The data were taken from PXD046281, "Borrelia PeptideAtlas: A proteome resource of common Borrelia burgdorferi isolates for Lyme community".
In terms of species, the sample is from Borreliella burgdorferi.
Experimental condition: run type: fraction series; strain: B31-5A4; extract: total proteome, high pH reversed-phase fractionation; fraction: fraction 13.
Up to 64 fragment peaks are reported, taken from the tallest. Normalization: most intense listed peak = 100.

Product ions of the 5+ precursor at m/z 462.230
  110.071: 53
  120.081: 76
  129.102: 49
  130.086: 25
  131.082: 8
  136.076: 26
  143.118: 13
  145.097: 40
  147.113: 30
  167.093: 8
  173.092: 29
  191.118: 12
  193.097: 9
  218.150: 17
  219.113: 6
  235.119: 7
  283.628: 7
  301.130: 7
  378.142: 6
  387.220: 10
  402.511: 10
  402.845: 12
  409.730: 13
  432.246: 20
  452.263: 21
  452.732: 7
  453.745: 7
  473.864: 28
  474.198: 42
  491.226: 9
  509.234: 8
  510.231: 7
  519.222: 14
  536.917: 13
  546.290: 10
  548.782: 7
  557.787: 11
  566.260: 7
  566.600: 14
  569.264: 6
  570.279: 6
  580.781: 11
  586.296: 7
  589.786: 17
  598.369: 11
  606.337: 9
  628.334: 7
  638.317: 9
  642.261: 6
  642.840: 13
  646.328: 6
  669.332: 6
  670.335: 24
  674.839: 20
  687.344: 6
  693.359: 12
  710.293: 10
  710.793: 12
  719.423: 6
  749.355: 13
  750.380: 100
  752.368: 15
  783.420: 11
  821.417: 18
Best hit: none found
Neutral mass: 2306.114 Da